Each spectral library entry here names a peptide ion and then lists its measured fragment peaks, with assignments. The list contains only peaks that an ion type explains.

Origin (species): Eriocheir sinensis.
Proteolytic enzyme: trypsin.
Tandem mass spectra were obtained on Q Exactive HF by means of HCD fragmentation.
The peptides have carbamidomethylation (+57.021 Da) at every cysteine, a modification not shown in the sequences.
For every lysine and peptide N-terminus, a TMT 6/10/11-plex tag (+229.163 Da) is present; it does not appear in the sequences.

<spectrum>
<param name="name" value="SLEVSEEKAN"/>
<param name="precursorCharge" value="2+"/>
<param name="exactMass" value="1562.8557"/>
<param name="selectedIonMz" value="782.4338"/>
<mzs>230.170 289.207 317.202 402.290 430.285 531.333 544.332 559.329 561.357 630.403 658.398 673.371 680.889 690.399 716.409 745.432 773.426 773.922 819.438 856.462 874.472 889.445 906.466 988.517 1003.513 1005.544 1117.559 1134.584 1247.671</mzs>
<intensities>44 5 14 4 7 4 1 24 7 3 12 3 18 5 19 6 17 100 3 2 7 3 16 3 8 9 1 6 4</intensities>
<ion>"whole tag" "a1" "b1" "a2" "b2" "a3" "y3-NH3" "b3" "y3" "a4" "b4" "y4-NH3" "b8 2+" "y4" "b9 2+" "b5" "precursor-H2O 2+" "precursor-NH3 2+" "y5" "b6-H2O" "b6" "y6-NH3" "y6" "y7-NH3" "b7" "y7" "y8-NH3" "y8" "y9"</ion>
</spectrum>
P(correct): 0.99

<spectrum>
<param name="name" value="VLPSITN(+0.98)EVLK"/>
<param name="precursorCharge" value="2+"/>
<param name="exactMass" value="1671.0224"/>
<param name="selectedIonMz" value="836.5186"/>
<mzs>102.055 183.149 185.092 201.123 211.144 230.170 280.165 298.176 301.243 329.238 376.275 399.223 414.327 442.322 489.359 514.250 588.428 598.411 615.860 626.407 672.404 699.459 711.496 717.470 739.492 827.520 832.498 840.537 933.544 955.566 1046.629 1084.609 1133.659 1183.668 1212.709 1230.713 1296.760 1343.801</mzs>
<intensities>4 2 4 2 3 81 5 4 35 100 43 3 11 100 19 2 16 2 5 7 5 4 6 58 7 4 19 5 18 22 4 4 5 3 2 51 3 12</intensities>
<ion>"immonium E" "LP-CO internal" "PS internal" "SI internal" "LP internal" "whole tag" "LPS-H2O internal" "LPS internal" "a1" "b1" "y1" "PSIT internal" "a2" "b2" "y2" "PSITN(+0.98) internal" "y3" "a4" "y9 2+" "b4" "y10 2+" "y4-H2O" "a5" "y4" "b5" "precursor-H2O 2+" "y5" "b6" "y6" "b7" "y7" "b8" "y8" "b9" "y9-H2O" "y9" "b10" "y10"</ion>
</spectrum>
P(correct): 0.99

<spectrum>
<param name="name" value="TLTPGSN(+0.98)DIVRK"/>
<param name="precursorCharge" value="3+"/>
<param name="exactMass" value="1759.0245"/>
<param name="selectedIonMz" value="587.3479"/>
<mzs>230.170 303.222 307.713 331.218 357.140 372.768 376.276 430.282 444.301 472.167 515.349 517.354 527.337 545.350 581.345 608.348 614.418 658.871 692.883 699.424 715.414 901.481 1215.693</mzs>
<intensities>100 2 3 16 3 64 36 62 23 9 14 3 7 47 10 28 20 11 2 2 12 13 14</intensities>
<ion>"whole tag" "a1" "y3-NH3 2+" "b1" "PGSN(+0.98) internal" "y4 2+" "y1" "y5 2+" "b2" "PGSN(+0.98)D internal" "y2-NH3" "a3" "b3-H2O" "b3" "precursor-H2O 3+" "y9 2+" "y3-NH3" "y10 2+" "b11 2+" "b5" "y11 2+" "b7" "y9"</ion>
</spectrum>
P(correct): 0.99